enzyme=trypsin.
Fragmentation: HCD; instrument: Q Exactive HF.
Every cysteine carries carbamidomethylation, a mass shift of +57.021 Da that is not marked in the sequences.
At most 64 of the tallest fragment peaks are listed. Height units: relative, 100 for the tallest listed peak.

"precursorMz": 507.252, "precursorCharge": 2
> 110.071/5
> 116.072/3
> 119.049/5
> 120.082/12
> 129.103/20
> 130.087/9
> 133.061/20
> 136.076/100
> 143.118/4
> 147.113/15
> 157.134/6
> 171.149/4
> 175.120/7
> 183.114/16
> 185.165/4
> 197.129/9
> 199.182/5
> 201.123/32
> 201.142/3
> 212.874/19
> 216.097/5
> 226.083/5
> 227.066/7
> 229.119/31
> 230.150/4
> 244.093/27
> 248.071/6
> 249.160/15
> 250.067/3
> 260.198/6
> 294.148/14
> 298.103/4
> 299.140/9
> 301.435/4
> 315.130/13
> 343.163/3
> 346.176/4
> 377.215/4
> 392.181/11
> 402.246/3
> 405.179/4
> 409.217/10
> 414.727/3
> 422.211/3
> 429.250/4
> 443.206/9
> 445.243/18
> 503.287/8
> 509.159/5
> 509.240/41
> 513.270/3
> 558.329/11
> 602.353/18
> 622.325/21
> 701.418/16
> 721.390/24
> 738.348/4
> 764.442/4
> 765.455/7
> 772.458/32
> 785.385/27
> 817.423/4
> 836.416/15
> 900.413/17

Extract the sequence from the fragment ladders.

Precursor record: m/z 507.252 | charge 2+ | neutral mass 1012.489 Da.

y ions, from the C-terminus, starting at water plus a proton (19.018):
y1 147.113: +128.095 = K
y2 294.148: +147.035 = M(+15.99)
y3 422.211: +128.063 = Q
y4 509.240: +87.029 = S
y5 622.325: +113.085 = L/I
y6 785.385: +163.060 = Y
y7 900.413: +115.028 = D
Final y -> MH+: 113.08 = L/I

Here is the b series, read from the N-terminus and starting from a proton (1.007):
b2 229.119: +228.112 = a gap (could be D + L/I, or E + V, or M + P, in either order)
b3 392.181: +163.062 = Y

The matched peptide reads LDYLSQM[+15.9949]K and has a calculated mass of 1012.490 Da. Note that the steps do not separate L from I.

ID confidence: firm
Peak assignments: y1-H2O at 129.10 | y1-NH3 at 130.09 | immonium Y at 136.08 | y1 at 147.11 | a2 at 201.12 | internal-SQ at 216.10 | b2 at 229.12 | y2-CH4SO at 230.15 | y2 at 294.15 | b3 at 392.18 | y3-NH3 at 405.18 | y3 at 422.21 | y4-CH4SO at 445.24 | y4 at 509.24 | y5-CH4SO at 558.33 | y5 at 622.33 | y6-CH4SO at 721.39 | y6 at 785.39 | y7-CH4SO at 836.42 | y7 at 900.41